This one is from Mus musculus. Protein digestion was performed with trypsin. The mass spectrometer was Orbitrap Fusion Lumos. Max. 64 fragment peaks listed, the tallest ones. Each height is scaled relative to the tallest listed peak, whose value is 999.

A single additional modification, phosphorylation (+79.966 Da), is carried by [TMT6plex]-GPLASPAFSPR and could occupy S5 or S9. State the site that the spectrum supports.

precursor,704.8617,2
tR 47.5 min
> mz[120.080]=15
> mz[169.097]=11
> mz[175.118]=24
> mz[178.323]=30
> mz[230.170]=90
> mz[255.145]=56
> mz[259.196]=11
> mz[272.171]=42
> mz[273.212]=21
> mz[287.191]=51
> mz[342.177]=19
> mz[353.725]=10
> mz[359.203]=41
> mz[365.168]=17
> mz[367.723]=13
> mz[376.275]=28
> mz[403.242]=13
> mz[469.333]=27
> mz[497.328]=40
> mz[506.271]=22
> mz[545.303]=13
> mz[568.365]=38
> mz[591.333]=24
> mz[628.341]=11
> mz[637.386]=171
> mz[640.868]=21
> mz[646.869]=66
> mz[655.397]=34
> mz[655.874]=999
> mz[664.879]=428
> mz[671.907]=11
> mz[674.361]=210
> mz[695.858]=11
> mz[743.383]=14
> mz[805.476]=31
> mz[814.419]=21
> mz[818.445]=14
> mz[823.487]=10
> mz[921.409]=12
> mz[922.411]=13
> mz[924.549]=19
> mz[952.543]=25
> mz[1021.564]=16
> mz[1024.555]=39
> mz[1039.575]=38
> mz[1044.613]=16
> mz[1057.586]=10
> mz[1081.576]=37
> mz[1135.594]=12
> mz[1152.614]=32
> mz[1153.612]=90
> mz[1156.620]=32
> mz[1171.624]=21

On the basis of y3 at 359.203, y4 at 506.271 and y6 at 674.361, the site that fits is S5, not S9. Result: site S5, [TMT6plex]-GPLAS[Phospho]PAFSPR.

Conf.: 99%
Marked peaks: imm. F 120.080, int PA 169.097, y1 175.118, cleaved tag 230.170, y2-NH3 255.145, a1 259.196, y2 272.171, b1 287.191, y3-NH3 342.177, y3 359.203, a3 469.333, b3 497.328, y4 506.271, b4 568.365, b5-H3PO4 637.386, prec-H3PO4 2+ 655.874, y6 674.361, prec-H2O 2+ 695.858, y7-H3PO4 743.383, b7-H3PO4 805.476, b8-H3PO4 952.543, y10-H3PO4 1024.555, b9-H3PO4 1039.575